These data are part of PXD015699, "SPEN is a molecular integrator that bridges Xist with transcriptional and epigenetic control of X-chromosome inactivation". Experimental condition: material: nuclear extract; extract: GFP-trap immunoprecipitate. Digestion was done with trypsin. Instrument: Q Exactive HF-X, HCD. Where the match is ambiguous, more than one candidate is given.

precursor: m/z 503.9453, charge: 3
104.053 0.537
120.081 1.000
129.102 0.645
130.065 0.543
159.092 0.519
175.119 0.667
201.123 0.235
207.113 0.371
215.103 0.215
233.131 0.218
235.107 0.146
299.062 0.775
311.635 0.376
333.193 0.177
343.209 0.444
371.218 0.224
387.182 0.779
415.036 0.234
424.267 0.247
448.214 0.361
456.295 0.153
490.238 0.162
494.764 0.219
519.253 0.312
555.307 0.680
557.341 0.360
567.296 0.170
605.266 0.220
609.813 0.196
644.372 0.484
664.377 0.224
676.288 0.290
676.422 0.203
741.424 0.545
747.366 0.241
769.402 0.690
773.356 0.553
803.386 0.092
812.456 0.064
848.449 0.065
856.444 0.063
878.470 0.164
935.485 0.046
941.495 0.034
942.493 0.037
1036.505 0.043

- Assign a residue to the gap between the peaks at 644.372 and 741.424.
  The match is proline (P): gap 97.052, residue mass 97.053.

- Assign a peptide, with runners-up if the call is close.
  RLPGMVDPSTLPAR, 0.99

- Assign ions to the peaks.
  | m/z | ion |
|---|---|
| 175.119 | y1 |
| 343.209 | y3 |
| 456.295 | y4 |
| 557.341 | y5 |
| 644.372 | y6 |
| 741.424 | y7 |
| 371.218 | y7^2 |
| 856.444 | y8 |
| 424.267 | b4 |
| 555.307 | b5 |
| 769.402 | b7 |
| 848.449 | b8-18 |
| 935.485 | b9-18 |
| 519.253 | b10-17^2 |
| 104.053 | immonium M |

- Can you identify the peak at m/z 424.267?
  m/z 424.267 is identified as b4, representing the first 4 residues (RLPG), charge 1+.

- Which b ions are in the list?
  b4, b5 and b7.

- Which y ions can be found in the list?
  y1, y3, y4, y5, y6, y7 and y8.